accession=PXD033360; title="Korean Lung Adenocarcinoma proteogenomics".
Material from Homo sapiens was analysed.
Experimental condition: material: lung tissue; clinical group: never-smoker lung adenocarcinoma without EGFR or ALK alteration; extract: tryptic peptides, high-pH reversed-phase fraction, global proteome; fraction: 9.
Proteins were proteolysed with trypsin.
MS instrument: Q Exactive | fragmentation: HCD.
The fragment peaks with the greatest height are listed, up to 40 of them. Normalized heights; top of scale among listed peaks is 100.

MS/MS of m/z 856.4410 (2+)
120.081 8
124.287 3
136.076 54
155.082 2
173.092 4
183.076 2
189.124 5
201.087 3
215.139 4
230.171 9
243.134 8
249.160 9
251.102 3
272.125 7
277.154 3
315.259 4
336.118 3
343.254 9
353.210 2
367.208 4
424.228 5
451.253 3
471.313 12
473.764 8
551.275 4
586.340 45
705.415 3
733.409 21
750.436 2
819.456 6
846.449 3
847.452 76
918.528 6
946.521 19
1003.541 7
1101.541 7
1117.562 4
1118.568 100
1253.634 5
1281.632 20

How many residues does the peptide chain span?
The peptide has 13 residues.

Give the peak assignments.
{"189.124": "y(2)", "343.254": "b(1)", "471.313": "b(2)", "586.340": "b(3)", "733.409": "b(4)", "847.452": "b(5)", "946.521": "b(6)", "1003.541": "b(7)", "1118.568": "b(8)", "1281.632": "b(9)", "1101.541": "b(8)-NH3", "315.259": "a(1)", "705.415": "a(4)", "819.456": "a(5)", "918.528": "a(6)", "1253.634": "a(9)", "173.092": "internal-EA-CO", "183.076": "internal-EA-H2O", "201.087": "internal-EA", "215.139": "internal-IE-CO", "243.134": "internal-IE", "249.160": "internal-YI-CO", "272.125": "internal-VGD", "277.154": "internal-YI", "336.118": "internal-GDY", "120.081": "F immonium", "136.076": "Y immonium", "230.171": "cleaved tag"}

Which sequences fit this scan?
(tmt)-LQDFNVGDYIEAV, probability 99%

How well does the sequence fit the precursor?
Calc. m/z 856.4407, error +0.4 ppm.

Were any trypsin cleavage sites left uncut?
None were missed.

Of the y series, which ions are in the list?
y2.